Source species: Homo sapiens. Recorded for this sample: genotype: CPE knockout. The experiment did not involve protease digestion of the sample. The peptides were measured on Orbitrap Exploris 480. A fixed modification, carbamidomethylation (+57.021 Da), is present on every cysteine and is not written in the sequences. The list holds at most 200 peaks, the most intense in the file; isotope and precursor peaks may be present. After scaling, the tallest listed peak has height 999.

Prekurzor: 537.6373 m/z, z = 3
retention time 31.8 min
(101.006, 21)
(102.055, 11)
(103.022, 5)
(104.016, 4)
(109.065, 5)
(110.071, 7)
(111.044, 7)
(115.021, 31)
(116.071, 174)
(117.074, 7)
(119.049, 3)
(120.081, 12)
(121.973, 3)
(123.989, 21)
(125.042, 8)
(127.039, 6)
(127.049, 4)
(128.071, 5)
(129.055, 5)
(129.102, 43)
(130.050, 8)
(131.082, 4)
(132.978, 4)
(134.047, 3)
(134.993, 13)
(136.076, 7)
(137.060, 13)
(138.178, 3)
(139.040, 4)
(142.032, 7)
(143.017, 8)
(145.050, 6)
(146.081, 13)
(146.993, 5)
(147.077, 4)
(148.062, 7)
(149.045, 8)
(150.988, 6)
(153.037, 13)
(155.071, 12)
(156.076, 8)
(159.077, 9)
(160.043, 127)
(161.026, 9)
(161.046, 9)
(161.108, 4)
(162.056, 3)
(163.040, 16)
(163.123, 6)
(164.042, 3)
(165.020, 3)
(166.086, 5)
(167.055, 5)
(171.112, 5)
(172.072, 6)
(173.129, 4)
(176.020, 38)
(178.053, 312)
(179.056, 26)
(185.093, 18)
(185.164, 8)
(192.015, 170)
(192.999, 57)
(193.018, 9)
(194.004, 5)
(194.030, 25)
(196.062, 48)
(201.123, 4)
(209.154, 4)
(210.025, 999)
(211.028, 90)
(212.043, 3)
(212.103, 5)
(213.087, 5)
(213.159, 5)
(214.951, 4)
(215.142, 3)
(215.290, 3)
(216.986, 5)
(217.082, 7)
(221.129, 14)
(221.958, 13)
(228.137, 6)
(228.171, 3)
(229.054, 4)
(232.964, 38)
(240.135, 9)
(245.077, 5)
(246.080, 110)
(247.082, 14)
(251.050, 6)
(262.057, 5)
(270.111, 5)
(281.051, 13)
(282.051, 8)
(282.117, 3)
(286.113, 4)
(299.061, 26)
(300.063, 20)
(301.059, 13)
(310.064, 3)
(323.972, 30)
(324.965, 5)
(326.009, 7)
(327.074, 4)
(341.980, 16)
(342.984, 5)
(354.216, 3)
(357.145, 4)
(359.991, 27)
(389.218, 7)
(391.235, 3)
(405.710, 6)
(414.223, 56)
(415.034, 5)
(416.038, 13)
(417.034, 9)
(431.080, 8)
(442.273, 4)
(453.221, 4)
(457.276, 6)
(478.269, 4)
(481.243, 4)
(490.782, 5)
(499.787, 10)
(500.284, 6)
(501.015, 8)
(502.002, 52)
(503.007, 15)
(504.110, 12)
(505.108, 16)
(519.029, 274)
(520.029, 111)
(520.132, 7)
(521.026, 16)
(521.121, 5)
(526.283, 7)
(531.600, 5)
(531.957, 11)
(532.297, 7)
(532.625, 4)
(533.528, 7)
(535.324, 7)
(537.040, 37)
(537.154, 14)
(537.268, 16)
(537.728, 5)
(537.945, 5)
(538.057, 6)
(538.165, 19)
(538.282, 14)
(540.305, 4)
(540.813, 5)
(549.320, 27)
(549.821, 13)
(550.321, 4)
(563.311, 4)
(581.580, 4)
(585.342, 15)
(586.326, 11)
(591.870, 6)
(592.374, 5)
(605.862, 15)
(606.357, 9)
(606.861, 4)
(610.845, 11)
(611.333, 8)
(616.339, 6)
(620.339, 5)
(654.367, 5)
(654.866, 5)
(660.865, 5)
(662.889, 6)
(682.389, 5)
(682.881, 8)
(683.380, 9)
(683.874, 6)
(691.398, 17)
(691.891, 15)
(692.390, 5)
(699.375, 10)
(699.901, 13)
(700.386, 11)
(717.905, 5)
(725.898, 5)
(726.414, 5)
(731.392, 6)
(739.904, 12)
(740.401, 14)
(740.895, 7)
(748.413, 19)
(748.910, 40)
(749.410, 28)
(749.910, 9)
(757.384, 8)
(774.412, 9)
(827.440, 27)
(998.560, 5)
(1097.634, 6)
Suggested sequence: GTVKAENGKLVINGNP
Posterior probability: 90%
Formula: C69H119N21O23
Bonds covered: 11 of 15
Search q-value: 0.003
Precursor neutral mass: 1609.890 Da
Residues the ladder does not order: G1-T2, V3-A5, N7-G8
Fragment matches: 102.055 is E immonium, 116.071 is y1, 117.074 is y1 13C, 131.082 is a2, 159.077 is b2, 212.103 is y2-18, 213.087 is y2-17, 240.135 is b3-18, 270.111 is y3-17, 457.276 is b5, 490.782 is b10-18(2+), 499.787 is b10(2+), 500.284 is b10(2+) 13C, 531.957 is prec-17(3+), 540.305 is b11-18(2+), 540.813 is b11-17(2+), 549.320 is b11(2+), 549.821 is b11(2+) 13C, 550.321 is b11(2+) 13C2, 586.326 is b6, 605.862 is b12(2+), 654.367 is b13-17(2+), 654.866 is b13-17(2+) 13C, 662.889 is b13(2+), 682.389 is b14-18(2+), 682.881 is b14-17(2+), 683.380 is b14-17(2+) 13C, 691.398 is b14(2+), 717.905 is y14-18(2+), 726.414 is y7, 739.904 is b15-17(2+), 740.401 is b15-17(2+) 13C, 748.413 is b15(2+), 757.384 is b8, 998.560 is b10, 1097.634 is b11